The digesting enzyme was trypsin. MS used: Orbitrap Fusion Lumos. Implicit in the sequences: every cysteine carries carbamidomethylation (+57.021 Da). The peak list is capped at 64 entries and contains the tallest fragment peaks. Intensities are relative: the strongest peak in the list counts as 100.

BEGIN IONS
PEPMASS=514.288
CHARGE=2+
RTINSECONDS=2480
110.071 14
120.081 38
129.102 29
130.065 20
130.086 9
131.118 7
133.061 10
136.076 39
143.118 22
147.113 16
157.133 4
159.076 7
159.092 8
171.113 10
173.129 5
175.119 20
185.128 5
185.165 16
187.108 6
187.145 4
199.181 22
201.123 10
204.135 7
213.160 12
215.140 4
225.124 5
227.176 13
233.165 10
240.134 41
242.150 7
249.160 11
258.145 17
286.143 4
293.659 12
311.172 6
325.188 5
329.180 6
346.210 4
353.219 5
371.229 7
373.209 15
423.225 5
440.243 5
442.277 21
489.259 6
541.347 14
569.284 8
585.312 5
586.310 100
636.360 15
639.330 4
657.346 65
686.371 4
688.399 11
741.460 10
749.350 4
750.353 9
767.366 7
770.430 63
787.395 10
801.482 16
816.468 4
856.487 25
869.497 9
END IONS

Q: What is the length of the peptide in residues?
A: 10 amino acid residues.

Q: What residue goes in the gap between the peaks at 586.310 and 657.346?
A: The interval measures 71.036 and matches alanine (A), residue mass 71.037.

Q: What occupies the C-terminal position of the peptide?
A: Arginine, R.

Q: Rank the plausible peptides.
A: ASVLAPWGAR, probability 0.99

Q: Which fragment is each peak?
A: LA-CO internal at 157.133, b2 at 159.076, imm(W) at 159.092, y1 at 175.119, LA internal at 185.128, VL-CO internal at 185.165, SV internal at 187.108, VL internal at 213.160, b3-H2O at 240.134, b3 at 258.145, y5^2 at 293.659, y6^2 at 329.180, b4-H2O at 353.219, b4 at 371.229, y4 at 489.259, y5-NH3 at 569.284, y5 at 586.310, y6 at 657.346, y7 at 770.430, y8 at 869.497

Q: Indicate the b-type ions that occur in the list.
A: b2, b3 and b4.

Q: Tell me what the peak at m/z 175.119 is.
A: That's y1 at m/z 175.119, in other words the last residue (R), charge 1+.

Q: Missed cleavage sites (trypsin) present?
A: Missed cleavages: none.